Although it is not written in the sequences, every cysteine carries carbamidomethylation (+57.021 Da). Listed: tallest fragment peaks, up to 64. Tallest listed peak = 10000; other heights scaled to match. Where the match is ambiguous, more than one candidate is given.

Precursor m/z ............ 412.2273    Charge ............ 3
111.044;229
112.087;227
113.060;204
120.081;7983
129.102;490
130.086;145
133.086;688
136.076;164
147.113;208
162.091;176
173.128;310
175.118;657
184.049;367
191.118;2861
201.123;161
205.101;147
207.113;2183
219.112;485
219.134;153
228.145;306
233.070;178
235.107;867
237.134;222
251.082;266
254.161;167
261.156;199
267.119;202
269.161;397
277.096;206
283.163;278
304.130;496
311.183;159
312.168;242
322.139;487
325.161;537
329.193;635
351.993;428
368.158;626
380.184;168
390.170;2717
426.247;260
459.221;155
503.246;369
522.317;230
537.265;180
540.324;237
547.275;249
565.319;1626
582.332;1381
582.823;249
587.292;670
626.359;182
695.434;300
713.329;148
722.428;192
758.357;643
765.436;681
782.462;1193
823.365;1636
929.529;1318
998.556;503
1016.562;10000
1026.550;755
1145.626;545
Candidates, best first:
1) AFSFSLPRPGR	secure, 99%
Calculated monoisotopic mass: 1233.6618 Da
Precursor error: -1.4 ppm
Cleavages seen: 6 of 10
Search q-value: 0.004
Protein's organism: Mus musculus
Measured neutral mass: 1233.660 Da
Stretches of unproven order: A1-F2, L6-R8, P9-G10
Labelled peaks:
- y1 +R, 175.118
- y3 +PG, 329.193
- y6 +LPR, 695.434
- y7 +S, 782.462
- y8 +F, 929.529
- y9 +S, 1016.562
- b2 +AF, 219.112
- y3-H2O, 311.183
- y3-NH3, 312.168
- y5-NH3, 565.319
- y5-NH3 2+, 283.163
- y7-NH3, 765.436
- y9-H2O, 998.556
- y10-H2O, 1145.626
- a2, 191.118
- int. SL-CO, 173.128
- int. SL, 201.123
- int. FS-CO, 207.113
- int. FS, 235.107
- int. PR, 254.161
- int. SFS-H2O, 304.130
- int. SFS, 322.139
- imm R-NH3, 112.087
- imm F, 120.081

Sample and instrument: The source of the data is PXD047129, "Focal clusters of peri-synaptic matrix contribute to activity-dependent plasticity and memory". Organism of origin: Mus musculus. The study asks whether activity-dependent remodelling of peri-synaptic extracellular matrix carrying CS56 chondroitin sulfate glycoepitopes contributes to synaptic plasticity and memory in mice. CS56 co-immunoprecipitation from synaptosomal and light membrane fractions was analysed by in-gel digestion and LC-MS/MS to identify CS56-carrying or CS56-binding synaptic proteins. Proteins were digested with trypsin. Measured on Q Exactive HF.